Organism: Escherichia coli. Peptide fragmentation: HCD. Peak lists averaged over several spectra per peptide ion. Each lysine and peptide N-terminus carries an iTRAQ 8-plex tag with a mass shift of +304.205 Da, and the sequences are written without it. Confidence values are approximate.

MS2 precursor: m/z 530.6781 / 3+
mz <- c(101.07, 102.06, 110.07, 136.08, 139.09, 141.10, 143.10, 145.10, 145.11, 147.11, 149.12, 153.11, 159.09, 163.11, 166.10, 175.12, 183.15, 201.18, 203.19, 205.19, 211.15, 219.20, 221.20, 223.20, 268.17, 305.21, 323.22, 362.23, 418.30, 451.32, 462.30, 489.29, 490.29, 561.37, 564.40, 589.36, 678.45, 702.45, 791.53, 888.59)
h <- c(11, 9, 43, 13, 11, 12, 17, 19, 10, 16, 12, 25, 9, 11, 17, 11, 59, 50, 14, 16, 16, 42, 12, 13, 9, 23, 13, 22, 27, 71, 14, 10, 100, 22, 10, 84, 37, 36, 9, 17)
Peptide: GQVLPIGGLK, 0.99
Formula: C59[13C]14H128N18[15N]2O18; Calculated mass: 1589.0126 Da; Explained intensity: 56%; Bond coverage: 8 of 9; Source protein: Lon protease (lon, P0A9M0); Location: 711-720; Residues whose order the peaks leave open: none
Peak assignments: 101.07 -> Q immonium, 183.15 -> int. LP-CO, 211.15 -> int. LP, 268.17 -> int. PIG, 305.21 -> whole tag, 362.23 -> b1, 451.32 -> y1, 462.30 -> a2, 490.29 -> b2, 561.37 -> a3, 564.40 -> y2, 589.36 -> b3, 678.45 -> y4, 702.45 -> b4, 791.53 -> y5, 888.59 -> y6